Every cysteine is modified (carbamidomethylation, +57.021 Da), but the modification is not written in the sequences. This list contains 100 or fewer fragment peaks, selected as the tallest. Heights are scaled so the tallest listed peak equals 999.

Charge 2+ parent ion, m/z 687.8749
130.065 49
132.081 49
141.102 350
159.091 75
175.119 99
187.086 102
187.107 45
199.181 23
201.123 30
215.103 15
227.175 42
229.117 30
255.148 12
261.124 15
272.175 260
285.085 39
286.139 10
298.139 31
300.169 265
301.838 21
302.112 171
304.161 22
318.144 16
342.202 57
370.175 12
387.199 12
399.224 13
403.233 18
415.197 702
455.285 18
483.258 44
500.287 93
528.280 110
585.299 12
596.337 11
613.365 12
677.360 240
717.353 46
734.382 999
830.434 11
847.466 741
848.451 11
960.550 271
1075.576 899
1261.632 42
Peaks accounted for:
734.382 y6
1075.576 y9
847.466 y7
415.197 b3
960.550 y8
300.169 b2
272.175 a2
677.360 y5
302.112 int. WD
528.280 b4
175.119 y1
500.287 a4
159.091 immonium W
342.202 int. DIL
717.353 y6-17
227.175 int. IL
201.123 int. DI-28
229.117 int. DI
199.181 int. IL-28
304.161 y2
318.144 int. GPY
261.124 int. PY
399.224 int. DILG
387.199 a3
830.434 y7-17
First choice: LWDILGPYLER
Confidence: 0.99
Alternative assignments: -
Molecular formula: C66H99N15O17 | Calculated mass: 1373.7343 Da | Backbone bonds with an ion: 7 of 10 | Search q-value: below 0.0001 | Protein's organism: Sordaria macrospora | Measured neutral mass: 1373.735 Da | Order not shown by the fragments: L1-W2, P7-L9

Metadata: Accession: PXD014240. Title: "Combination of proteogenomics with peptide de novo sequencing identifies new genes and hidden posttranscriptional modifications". The sample was sourced from Sordaria macrospora. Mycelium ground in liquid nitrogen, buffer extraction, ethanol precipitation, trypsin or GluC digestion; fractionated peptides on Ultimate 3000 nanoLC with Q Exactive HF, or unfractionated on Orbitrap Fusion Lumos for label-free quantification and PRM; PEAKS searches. Recorded for this sample: strain: R19027 (wild type); genotype: wild type; genome: PRJNA391581; material: mycelium; time: 7 days; medium: BMM liquid medium; method: trypsin digestion, pH 8. Protease: trypsin.